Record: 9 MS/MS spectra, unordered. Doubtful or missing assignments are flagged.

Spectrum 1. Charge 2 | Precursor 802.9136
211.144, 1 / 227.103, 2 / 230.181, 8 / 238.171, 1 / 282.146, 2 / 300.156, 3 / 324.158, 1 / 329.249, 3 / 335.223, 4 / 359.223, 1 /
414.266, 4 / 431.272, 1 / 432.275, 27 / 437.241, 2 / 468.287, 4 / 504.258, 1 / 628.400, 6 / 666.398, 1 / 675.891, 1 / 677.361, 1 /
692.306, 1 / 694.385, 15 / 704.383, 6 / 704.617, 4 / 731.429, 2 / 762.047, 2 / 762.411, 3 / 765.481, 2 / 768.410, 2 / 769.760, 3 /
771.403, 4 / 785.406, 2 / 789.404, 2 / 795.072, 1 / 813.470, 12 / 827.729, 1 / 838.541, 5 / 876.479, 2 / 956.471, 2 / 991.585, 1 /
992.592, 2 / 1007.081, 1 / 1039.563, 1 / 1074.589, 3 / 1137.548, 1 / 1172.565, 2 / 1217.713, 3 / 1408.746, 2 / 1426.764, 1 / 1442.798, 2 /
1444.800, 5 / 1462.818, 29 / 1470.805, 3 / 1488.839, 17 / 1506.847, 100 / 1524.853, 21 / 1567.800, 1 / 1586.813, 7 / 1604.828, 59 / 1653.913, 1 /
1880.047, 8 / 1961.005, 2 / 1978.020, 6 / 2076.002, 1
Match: AAGAR[Label:13C(6)]PLTS[Phospho]PESLSR[Label:13C(6)]
Confidence: 0.55
Peak assignments: y4+ 468.287 | y6+ 694.385 | y10+ 1172.565 | b11+ 1137.548 | y6-NH3+ 677.361 | y10-H3PO4+ 1074.589 | b9-H3PO4+ 813.470 | b11-H3PO4+ 1039.563 | parent+ 1604.828

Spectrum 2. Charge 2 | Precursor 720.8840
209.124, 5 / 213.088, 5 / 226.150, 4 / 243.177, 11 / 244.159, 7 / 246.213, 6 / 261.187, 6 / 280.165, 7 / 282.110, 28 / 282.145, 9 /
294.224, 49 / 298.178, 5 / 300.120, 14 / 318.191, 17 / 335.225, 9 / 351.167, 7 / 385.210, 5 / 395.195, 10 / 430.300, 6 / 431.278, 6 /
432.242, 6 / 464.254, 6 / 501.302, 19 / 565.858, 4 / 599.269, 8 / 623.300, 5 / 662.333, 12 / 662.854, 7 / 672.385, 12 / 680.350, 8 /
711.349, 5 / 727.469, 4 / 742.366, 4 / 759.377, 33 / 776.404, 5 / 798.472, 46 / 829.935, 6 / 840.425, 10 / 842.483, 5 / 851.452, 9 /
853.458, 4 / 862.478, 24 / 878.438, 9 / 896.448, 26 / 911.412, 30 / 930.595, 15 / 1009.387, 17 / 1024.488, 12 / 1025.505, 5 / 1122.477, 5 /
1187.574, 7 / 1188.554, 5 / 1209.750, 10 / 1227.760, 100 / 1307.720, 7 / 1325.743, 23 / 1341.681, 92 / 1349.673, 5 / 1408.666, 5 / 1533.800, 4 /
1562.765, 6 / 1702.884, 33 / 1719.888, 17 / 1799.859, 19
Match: DPSIK[Label:2H(4)]PVTPS[Phospho]PSK[Label:2H(4)]
Confidence: 0.90
Modified residues: a SILAC label on K5, phosphorylation on S10 and a SILAC label on K13
Elemental formula: C60H94[2H]8N15O23P
Explained intensity: 37%
Peak assignments: y3+ 335.225 | y5+ 599.269 | y8+ 896.448 | y12+ 1325.743 | b2+ 213.088 | b3+ 300.120 | y5-H3PO4+ 501.302 | y8-H3PO4+ 798.472 | y8-H2O+ 878.438 | y9-H3PO4+ 930.595 | y11-H3PO4++ 565.858 | y12-H3PO4+ 1227.760 | y12-H2O+ 1307.720 | b3-H2O+ 282.110 | b4-H2O+ 395.195 | int PSI-H2O 280.165 | int PSI 298.178 | int PSIK[Label:2H(4)] 430.300

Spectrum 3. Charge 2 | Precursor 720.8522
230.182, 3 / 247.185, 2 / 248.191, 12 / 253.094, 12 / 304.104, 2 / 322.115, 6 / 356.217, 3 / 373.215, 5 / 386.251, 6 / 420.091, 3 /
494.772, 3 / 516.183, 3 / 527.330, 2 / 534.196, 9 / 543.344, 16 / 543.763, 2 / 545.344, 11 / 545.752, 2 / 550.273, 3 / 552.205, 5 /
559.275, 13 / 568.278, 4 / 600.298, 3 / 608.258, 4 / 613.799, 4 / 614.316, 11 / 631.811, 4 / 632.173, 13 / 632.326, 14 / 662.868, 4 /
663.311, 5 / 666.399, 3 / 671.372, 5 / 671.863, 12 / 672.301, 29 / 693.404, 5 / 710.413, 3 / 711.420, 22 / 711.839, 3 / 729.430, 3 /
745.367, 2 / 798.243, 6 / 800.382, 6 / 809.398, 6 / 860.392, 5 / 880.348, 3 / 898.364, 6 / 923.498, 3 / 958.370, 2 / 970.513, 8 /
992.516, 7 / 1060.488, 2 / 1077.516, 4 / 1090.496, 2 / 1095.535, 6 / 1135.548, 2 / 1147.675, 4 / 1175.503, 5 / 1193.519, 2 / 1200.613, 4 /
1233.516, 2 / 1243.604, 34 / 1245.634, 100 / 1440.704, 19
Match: K[Label:2H(4)]GNS[Phospho]PNSEPPTPK[Label:2H(4)]
Confidence: 0.70
Peak assignments: y2+ 248.191 | y5+ 543.344 | y9+ 970.513 | b8+ 898.364 | b11+ 1193.519 | y2-H2O+ 230.182 | b4-H3PO4+ 373.215 | b8-H3PO4+ 800.382 | b8-H2O+ 880.348 | b11-H3PO4+ 1095.535 | b11-H2O+ 1175.503 | parent-H3PO4++ 671.863 | parent+ 1440.704

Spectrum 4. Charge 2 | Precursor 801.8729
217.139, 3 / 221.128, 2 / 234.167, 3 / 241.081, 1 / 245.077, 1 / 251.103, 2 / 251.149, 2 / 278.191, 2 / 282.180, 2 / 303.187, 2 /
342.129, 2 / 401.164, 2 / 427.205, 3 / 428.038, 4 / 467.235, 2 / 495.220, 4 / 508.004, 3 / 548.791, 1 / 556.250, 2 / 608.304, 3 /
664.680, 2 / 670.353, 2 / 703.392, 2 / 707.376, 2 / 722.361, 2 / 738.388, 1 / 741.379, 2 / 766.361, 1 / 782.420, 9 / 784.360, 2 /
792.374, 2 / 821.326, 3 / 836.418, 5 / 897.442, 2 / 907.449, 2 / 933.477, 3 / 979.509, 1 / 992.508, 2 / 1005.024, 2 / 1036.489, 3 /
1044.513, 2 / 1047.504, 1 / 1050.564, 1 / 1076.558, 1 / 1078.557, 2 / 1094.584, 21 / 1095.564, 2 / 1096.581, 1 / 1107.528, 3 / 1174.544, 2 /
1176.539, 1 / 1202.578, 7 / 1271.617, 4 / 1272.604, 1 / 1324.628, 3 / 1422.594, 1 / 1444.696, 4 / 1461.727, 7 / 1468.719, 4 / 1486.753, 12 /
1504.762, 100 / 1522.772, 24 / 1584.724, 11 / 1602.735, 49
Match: AR[Label:13C(6)]S[Phospho]GTFDLLEMDR[Label:13C(6)]
Confidence: 0.90
Modified residues: a heavy SILAC label on R2, phosphorylation on S3 and a heavy SILAC label on R13
Elemental formula: C51[13C]12H104N19O25PS
Explained intensity: 27%
Peak assignments: y3+ 427.205 | y4+ 556.250 | y6+ 782.420 | y7+ 897.442 | y8+ 1044.513 | y10+ 1202.578 | y12++ 766.361 | b2+ 234.167 | b3+ 401.164 | b7+ 821.326 | b9+ 1047.504 | b10+ 1176.539 | b12+ 1422.594 | y11-H3PO4+ 1271.617 | b2-NH3+ 217.139 | b3-H3PO4+ 303.187 | b10-H3PO4+ 1078.557 | b12-H3PO4+ 1324.628 | parent+ 1602.735

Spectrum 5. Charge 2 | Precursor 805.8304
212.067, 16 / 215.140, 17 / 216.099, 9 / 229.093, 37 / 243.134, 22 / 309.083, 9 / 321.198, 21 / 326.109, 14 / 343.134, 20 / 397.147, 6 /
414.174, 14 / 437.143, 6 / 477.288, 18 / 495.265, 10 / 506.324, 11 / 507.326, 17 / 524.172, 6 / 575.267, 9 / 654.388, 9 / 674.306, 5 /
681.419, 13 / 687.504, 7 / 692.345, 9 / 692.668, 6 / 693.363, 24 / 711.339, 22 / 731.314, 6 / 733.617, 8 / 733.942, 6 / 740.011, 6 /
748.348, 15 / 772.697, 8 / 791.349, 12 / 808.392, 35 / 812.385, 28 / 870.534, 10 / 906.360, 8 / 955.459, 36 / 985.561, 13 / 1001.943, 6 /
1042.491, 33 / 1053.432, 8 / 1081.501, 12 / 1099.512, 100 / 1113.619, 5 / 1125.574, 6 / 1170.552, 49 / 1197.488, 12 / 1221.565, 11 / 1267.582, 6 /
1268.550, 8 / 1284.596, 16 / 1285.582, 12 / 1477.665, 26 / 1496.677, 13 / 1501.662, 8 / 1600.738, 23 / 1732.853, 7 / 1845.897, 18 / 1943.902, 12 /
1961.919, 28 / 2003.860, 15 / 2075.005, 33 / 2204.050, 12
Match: NNNAGSFDSEGVAS[Phospho]R[Label:13C(6)]
Confidence: 0.99
Modified residues: phosphorylation on S14 and a heavy SILAC label on R15
Elemental formula: C54[13C]6H94N21O29P
Explained intensity: 49%
Peak assignments: y5+ 575.267 | y7+ 791.349 | y8+ 906.360 | y9+ 1053.432 | y11+ 1197.488 | y12+ 1268.550 | b2+ 229.093 | b3+ 343.134 | b4+ 414.174 | y3-H3PO4+ 321.198 | y5-H3PO4+ 477.288 | y7-H3PO4+ 693.363 | y8-H3PO4+ 808.392 | y9-H3PO4+ 955.459 | y10-H3PO4+ 1042.491 | y11-H3PO4+ 1099.512 | y12-H3PO4+ 1170.552 | y13-H3PO4+ 1284.596 | b2-NH3+ 212.067 | b3-NH3+ 326.109 | b4-NH3+ 397.147 | int AGS 216.099

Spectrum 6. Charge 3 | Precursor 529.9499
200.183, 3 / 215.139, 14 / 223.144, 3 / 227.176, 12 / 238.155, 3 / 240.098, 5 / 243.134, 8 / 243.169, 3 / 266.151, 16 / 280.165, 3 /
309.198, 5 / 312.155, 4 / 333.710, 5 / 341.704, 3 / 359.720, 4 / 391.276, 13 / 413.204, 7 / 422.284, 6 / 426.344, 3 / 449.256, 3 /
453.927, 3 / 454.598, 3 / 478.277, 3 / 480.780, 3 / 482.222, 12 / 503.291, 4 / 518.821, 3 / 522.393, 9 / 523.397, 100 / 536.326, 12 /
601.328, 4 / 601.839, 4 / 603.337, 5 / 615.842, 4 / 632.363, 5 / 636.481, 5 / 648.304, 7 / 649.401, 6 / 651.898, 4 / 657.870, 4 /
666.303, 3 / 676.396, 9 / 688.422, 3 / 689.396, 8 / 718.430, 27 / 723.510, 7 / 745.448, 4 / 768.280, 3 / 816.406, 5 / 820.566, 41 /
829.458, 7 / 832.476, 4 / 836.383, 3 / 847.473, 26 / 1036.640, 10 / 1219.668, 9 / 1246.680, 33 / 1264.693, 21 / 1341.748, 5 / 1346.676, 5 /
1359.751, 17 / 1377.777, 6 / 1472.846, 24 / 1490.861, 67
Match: STS[Phospho]PVTDPSIPIR[Label:13C(6)]K[Label:2H(4)]
Confidence: 0.45
Also possible: S[Phospho]TSPVTDPSIPIR[Label:13C(6)]K[Label:2H(4)], 0.20; ST[Phospho]SPVTDPSIPIR[Label:13C(6)]K[Label:2H(4)], 0.15
These differ only in where the modification sits.
Peak assignments (first sequence): y3+ 426.344 | y4+ 523.397 | y5+ 636.481 | y6+ 723.510 | y7+ 820.566 | y9+ 1036.640 | y9++ 518.821 | b7+ 768.280 | int PVTD 413.204

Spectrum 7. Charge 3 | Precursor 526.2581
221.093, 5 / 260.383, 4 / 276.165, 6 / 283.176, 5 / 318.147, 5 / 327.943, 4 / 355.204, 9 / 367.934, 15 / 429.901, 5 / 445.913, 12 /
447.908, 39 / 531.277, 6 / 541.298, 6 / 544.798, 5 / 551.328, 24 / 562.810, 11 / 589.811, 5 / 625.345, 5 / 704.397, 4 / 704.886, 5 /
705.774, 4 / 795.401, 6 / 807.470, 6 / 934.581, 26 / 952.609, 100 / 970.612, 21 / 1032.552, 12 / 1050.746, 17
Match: AGTVS[Phospho]PGK[Label:2H(4)]EDPVSSR[Label:13C(6)]
Confidence: 0.60
Peak assignments: y3+ 355.204 | y5+ 551.328 | y5++ 276.165 | y7+ 795.401 | y10++ 541.298 | y12-H3PO4++ 625.345

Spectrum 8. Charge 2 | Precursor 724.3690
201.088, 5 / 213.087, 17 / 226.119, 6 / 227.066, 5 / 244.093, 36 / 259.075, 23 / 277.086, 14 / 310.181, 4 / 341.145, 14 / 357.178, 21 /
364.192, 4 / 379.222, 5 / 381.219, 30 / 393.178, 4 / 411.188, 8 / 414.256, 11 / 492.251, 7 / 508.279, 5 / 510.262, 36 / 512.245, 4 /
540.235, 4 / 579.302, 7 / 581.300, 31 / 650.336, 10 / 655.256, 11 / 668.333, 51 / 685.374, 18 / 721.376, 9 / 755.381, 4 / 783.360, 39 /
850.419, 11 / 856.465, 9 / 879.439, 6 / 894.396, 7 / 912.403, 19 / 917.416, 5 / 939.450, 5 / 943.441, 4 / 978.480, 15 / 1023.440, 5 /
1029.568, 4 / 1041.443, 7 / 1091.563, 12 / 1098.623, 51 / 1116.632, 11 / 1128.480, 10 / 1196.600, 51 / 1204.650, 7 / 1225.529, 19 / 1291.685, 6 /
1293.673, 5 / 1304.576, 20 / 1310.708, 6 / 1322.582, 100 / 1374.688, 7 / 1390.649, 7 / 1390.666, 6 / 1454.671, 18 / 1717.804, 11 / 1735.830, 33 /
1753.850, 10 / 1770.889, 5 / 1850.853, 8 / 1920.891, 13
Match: DQLIQEAAAENNK[Label:2H(4)]
Confidence: 0.99
Modified residues: a SILAC label on K13
Elemental formula: C59H94[2H]4N18O24
Explained intensity: 18%
Peak assignments: y3+ 379.222 | y5+ 579.302 | y6+ 650.336 | y7+ 721.376 | y8+ 850.419 | y9+ 978.480 | y10+ 1091.563 | y11+ 1204.650 | b2+ 244.093 | b3+ 357.178 | b2-NH3+ 227.066 | b5-NH3+ 581.300

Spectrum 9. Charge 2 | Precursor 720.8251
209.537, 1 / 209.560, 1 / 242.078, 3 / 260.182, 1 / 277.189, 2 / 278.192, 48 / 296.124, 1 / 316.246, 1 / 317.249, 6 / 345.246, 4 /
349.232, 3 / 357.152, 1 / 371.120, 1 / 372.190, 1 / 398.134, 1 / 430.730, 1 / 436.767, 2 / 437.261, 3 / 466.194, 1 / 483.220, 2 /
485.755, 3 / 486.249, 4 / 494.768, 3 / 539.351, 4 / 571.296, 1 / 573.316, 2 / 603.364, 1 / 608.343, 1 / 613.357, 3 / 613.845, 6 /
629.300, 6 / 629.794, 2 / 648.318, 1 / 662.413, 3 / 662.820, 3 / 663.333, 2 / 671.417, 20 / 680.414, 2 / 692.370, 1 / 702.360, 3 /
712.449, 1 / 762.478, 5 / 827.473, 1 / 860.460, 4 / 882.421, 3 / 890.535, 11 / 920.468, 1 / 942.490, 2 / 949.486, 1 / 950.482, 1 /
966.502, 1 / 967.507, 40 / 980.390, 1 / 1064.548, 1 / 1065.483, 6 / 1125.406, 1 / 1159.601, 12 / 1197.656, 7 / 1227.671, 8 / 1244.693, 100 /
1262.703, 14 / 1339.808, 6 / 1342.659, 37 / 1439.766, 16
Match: LS[Phospho]GDQPAAR[Label:13C(6)]T[Phospho]PR[Label:13C(6)]
Confidence: 0.55
Peak assignments: y2+ 278.192 | y5+ 692.370 | y7+ 860.460 | y7++ 430.730 | y8++ 494.768 | y2-H2O+ 260.182 | y7-H3PO4+ 762.478 | y8-H3PO4+ 890.535 | y8-H2O++ 485.755 | y8-NH3++ 486.249 | b5-H3PO4+ 483.220 | b10-H3PO4+ 1065.483

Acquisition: The sample analysed here came from Homo sapiens. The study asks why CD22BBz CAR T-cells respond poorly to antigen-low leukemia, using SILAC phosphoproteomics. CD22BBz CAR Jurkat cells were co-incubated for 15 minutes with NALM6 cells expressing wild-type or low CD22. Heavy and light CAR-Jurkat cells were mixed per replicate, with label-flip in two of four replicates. Proteins were cut into peptides with trypsin. The instrument used was Q Exactive HF-X. Multiply charged fragments may be listed at their singly charged m/z, since the data were charge-deconvoluted.